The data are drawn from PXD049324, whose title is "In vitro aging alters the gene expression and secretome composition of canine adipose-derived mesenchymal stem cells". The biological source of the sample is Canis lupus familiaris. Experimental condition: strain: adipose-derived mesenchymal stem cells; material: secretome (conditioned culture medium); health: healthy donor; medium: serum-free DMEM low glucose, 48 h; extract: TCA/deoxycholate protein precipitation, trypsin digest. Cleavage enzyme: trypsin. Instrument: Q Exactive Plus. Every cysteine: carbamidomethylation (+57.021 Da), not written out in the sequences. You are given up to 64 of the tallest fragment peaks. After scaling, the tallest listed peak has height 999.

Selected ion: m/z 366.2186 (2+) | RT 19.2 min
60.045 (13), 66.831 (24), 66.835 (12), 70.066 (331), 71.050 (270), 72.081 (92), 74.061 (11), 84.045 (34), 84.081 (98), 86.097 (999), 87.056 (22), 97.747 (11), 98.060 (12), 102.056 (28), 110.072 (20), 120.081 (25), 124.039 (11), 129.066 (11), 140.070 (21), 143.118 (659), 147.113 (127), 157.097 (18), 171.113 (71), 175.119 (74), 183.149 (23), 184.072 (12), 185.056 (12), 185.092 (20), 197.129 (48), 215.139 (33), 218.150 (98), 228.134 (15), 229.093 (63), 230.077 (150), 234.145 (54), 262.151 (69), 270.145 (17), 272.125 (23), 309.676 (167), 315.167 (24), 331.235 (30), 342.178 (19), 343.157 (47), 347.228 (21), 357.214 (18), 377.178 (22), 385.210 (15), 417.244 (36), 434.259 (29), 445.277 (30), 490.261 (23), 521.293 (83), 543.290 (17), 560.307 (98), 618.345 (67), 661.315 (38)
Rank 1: LPSSLSK
P(correct): 99%
Modified residues: none | Elemental formula: C32H58N8O11 | Error: +0.2 ppm | Backbone bonds with an ion: 6 of 6 | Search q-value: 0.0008 | Stretches of unproven order: none
Annotation: y1 +K 147.113, y2 +S 234.145, y3 +L 347.228, y4 +S 434.259, y5 +S 521.293, y6 +P 618.345, y6++ 309.676, b4 385.210, a2 183.149, parent-H2O++ 357.214, int(PS-CO) 157.097, int(PS) 185.092, int(PSS) 272.125, immonium S 60.045, immonium P 70.066, immonium K-NH3 84.081, immonium L/I 86.097